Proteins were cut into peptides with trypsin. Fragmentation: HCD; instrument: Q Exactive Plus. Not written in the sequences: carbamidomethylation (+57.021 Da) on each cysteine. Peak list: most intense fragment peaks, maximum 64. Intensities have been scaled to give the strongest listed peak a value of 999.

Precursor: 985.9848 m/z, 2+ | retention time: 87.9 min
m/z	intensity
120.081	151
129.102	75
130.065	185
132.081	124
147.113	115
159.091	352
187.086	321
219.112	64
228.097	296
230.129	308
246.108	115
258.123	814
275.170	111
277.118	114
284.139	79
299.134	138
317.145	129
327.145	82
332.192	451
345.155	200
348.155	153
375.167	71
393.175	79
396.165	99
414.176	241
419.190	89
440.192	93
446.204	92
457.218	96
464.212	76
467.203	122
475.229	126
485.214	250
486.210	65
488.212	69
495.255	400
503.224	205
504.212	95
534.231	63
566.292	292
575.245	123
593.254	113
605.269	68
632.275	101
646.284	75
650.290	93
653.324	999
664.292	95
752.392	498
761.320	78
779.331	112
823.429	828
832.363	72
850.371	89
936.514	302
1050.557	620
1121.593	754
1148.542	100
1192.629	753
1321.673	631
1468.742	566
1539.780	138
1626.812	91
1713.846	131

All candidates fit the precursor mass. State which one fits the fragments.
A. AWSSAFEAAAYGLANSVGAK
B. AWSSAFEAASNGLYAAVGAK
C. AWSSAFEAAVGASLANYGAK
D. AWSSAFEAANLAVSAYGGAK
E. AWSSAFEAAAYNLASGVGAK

The answer is D. Tally of matched b and y ions: 16 for A, 16 for B, 18 for C, 24 for D and 16 for E.

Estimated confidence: 99%
What each peak is:
- y7+, 653.324
- y9+, 823.429
- b2+, 258.123
- y12+, 1121.593
- y13+, 1192.629
- y14+, 1321.673
- y11+, 1050.557
- y15+, 1468.742
- y8+, 752.392
- y4+, 332.192
- y5+, 495.255
- imm. W, 159.091
- a2+, 230.129
- y10+, 936.514
- int(SSA-H2O), 228.097
- y6+, 566.292
- b5-H2O+, 485.214
- b4-H2O+, 414.176
- b5+, 503.224
- b3+, 345.155
- int(AFE), 348.155
- imm. F, 120.081
- y16+, 1539.780
- y18+, 1713.846
- a5+, 475.229
- int(SSA), 246.108
- y1+, 147.113
- int(FE), 277.118
- b7+, 779.331
- y3+, 275.170
- b11+, 1148.542
- b6+, 650.290
- y17+, 1626.812
- b8+, 850.371
- int(AFEA), 419.190
- b3-H2O+, 327.145
- int(SSAF), 393.175
- b7-H2O+, 761.320
- y1-H2O+, 129.102
- b8-H2O+, 832.363
- int(AF), 219.112